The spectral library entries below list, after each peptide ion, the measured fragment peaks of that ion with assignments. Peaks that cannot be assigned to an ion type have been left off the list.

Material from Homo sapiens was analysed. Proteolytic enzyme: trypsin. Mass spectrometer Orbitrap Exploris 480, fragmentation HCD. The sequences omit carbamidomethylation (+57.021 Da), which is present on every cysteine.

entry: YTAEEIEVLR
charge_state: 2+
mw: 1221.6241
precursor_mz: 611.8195
mz: [136.08, 173.09, 175.12, 237.12, 247.11, 265.12, 629.40, 758.44, 887.49, 958.52, 1059.56]
rel: [100, 17, 22, 44, 42, 33, 36, 37, 27, 73, 20]
assignment: ["imm Y", "internal TA", "y1", "a2", "b2-H2O", "b2", "y5", "y6", "y7", "y8", "y9"]
Probability correct: 0.99

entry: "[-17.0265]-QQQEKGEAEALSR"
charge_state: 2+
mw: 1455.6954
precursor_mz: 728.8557
mz: [240.10, 258.11, 368.16, 446.27, 600.80, 646.35, 832.42, 960.51]
rel: [30, 16, 18, 15, 18, 18, 100, 24]
assignment: ["b2", "internal GEA", "b3", "y4", "y11-NH3 2+", "y6", "y8", "y9"]
Probability correct: 0.99